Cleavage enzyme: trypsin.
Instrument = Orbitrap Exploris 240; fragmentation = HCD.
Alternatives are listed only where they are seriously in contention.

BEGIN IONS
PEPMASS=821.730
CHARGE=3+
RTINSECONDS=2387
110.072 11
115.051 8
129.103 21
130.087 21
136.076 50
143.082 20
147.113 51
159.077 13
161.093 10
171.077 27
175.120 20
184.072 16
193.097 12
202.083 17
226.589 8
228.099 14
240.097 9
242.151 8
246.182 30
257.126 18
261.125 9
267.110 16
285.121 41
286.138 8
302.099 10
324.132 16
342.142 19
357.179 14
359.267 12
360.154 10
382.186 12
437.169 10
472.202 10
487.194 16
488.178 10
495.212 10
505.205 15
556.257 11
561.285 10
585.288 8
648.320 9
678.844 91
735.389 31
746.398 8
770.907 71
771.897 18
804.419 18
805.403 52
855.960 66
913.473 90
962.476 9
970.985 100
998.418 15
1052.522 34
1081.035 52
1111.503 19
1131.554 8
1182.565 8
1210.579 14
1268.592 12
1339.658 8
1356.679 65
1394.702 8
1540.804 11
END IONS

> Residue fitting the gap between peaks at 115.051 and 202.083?
With a residue mass of 87.032, serine (S) matches the gap of 87.032.

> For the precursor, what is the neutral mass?
That works out to 2462.168 Da: (m/z − 1.00728) × 3.

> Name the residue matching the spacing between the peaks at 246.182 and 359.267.
Between the peaks lies a gap of 113.085, matching leucine or isoleucine (L/I), for which the residue mass is 113.084.

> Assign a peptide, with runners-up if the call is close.
GGSTGYDN(deam)AVALPAGGRGDEEELVK (99%)

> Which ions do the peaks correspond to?
115.051 b2, 129.103 y1-H2O, 130.087 y1-NH3, 136.076 imm(Y), 147.113 y1, 159.077 internal TG, 184.072 b3-H2O, 202.083 b3, 242.151 internal AVA, 246.182 y2, 285.121 b4-H2O, 286.138 internal N(deam)AV, 302.099 internal DN(deam)A, 342.142 b5-H2O, 357.179 internal N(deam)AVA, 359.267 y3, 360.154 b5, 437.169 internal TGYD, 505.205 b6-H2O, 678.844 y13^2, 735.389 y14^2, 746.398 y6, 770.907 y15^2, 855.960 y17^2, 913.473 y18^2, 962.476 y19-NH3^2, 970.985 y19^2, 1052.522 y20^2, 1081.035 y21^2, 1339.658 y13-NH3, 1356.679 y13, 1540.804 y15